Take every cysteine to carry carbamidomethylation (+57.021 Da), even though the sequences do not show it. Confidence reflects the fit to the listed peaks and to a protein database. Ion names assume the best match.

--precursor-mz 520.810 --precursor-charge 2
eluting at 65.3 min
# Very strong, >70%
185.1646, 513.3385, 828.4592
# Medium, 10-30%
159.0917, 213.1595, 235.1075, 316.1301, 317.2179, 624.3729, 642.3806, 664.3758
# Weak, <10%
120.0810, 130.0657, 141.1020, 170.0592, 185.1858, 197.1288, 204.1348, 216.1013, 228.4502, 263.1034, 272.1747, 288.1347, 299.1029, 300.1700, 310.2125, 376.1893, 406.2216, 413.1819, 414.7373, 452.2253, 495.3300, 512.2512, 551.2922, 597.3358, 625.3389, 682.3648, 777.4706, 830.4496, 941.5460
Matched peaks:
204.1348,y2 +GK
317.2179,y3 +L
513.3385,y5 +PV
642.3806,y6 +E
828.4592,y7 +W
414.7373,y7++
941.5460,y8 +I
213.1595,b2 +VI
625.3389,b5 +WEP
624.3729,y6-H2O
406.2216,y7-NH3++
185.1646,a2
597.3358,a5
197.1288,internal PV
272.1747,internal IW-CO
288.1347,internal WE-CO
300.1700,internal IW
310.2125,internal PVL
316.1301,internal WE
413.1819,internal WEP
512.2512,internal WEPV
159.0917,immonium W
Likeliest peptide: VIWEPVLGK (very high)
Share of listed intensity explained: 82%; Bonds covered: 7 of 8; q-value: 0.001; Protein: Collagen type XII alpha 1 chain (Col12a1, A0A0G2KAJ7); Location: 1584-1592; Precursor neutral mass: 1039.605 Da; Peptide ends: one end was not made by the enzyme; Residues whose order the peaks leave open: G8-K9

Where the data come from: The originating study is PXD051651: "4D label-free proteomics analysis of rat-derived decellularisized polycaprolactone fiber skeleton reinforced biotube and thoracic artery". The material is from Rattus norvegicus. Conditions of this sample: material: decellularized polycaprolactone fiber reinforced biotube. Digestion enzyme: trypsin. The spectra come from Orbitrap Fusion, and fragmentation was by HCD.